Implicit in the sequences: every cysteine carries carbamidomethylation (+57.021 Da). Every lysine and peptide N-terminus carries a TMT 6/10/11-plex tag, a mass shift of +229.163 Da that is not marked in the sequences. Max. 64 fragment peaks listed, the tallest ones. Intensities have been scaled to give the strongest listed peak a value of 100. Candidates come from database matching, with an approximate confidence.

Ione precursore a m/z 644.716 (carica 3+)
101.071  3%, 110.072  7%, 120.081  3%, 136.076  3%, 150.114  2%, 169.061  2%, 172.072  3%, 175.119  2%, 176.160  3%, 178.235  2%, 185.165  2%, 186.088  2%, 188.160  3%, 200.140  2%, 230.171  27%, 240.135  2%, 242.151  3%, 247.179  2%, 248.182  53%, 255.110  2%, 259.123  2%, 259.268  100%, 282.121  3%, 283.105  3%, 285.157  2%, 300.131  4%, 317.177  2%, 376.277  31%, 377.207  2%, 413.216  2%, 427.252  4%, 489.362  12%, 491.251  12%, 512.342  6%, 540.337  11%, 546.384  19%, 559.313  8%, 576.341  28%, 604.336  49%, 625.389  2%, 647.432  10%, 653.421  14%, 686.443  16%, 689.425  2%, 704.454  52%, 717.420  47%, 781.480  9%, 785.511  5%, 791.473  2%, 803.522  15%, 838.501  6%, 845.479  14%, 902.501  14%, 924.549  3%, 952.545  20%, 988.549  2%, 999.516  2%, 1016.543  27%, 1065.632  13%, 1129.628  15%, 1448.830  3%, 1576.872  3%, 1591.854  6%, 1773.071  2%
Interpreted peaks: 101.071 -> imm Q | 172.072 -> int(GN) | 186.088 -> int(QG) | 230.171 -> cleaved tag | 242.151 -> int(IQ) | 285.157 -> int(GNL) | 300.131 -> int(QGN) | 376.277 -> y1 | 377.207 -> b1 | 413.216 -> int(IQGN) | 427.252 -> b2-CH4SO | 489.362 -> y2 | 491.251 -> b2 | 540.337 -> b3-CH4SO | 546.384 -> y3 | 576.341 -> a3 | 604.336 -> b3 | 647.432 -> y4 | 653.421 -> b4-CH4SO | 686.443 -> y5-H2O | 689.425 -> a4 | 704.454 -> y5 | 717.420 -> b4 | 781.480 -> b5-CH4SO | 785.511 -> y6-H2O | 803.522 -> y6 | 838.501 -> b6-CH4SO | 845.479 -> b5 | 902.501 -> b6 | 952.545 -> b7-CH4SO | 988.549 -> a7 | 999.516 -> b7-NH3 | 1016.543 -> b7 | 1065.632 -> b8-CH4SO | 1129.628 -> b8
Best candidate: M(ox)NIIQGNLVGTGLK - 99%
Chemical formula: C79[13C]8H152N20[15N]2O24S | Intensity explained: 68% | Backbone bonds with an ion: 13 of 13 | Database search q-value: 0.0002 | Source protein: 6,7-dimethyl-8-ribityllumazine synthase (ribH, P11998) | Organism: Bacillus subtilis | Precursor neutral mass: 1931.126 Da | Stretches of unproven order: none

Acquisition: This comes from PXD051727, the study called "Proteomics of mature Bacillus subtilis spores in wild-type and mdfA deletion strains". Taxon: Bacillus subtilis PY79. Recorded for this sample: strain: PY79; material: mature spores; extract: high pH reversed-phase peptide fraction; fraction: 8. The proteins were cleaved with trypsin. The instrument used was Orbitrap Fusion.